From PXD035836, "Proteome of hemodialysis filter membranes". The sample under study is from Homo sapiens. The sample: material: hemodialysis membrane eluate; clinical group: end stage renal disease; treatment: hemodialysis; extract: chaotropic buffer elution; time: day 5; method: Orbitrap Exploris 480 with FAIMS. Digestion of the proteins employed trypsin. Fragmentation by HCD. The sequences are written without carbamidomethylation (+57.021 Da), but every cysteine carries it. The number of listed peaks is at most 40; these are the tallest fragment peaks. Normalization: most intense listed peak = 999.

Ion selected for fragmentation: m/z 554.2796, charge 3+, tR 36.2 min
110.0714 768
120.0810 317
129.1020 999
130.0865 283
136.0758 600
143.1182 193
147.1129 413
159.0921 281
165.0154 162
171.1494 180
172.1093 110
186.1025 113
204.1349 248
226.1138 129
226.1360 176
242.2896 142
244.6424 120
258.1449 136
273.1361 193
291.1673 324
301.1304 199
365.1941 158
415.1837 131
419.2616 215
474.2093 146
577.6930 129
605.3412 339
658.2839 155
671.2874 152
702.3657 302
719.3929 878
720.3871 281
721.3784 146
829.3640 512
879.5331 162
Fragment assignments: 147.1129 is y1, 204.1349 is y2, 291.1673 is y3, 419.2616 is y4, 605.3412 is y5, 829.3640 is b9, 415.1837 is b9(2+), 129.1020 is y1-H2O, 130.0865 is y1-NH3, 273.1361 is int NW-CO, 301.1304 is int NW, 110.0714 is imm H, 120.0810 is imm F, 159.0921 is imm W
Putative peptide: GTHGSFANGINWKSGK (confidence 0.99)
Mods: none
Chemical formula: C73H109N23O22
Share of listed intensity explained: 53%
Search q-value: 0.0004
Measured neutral mass: 1659.817 Da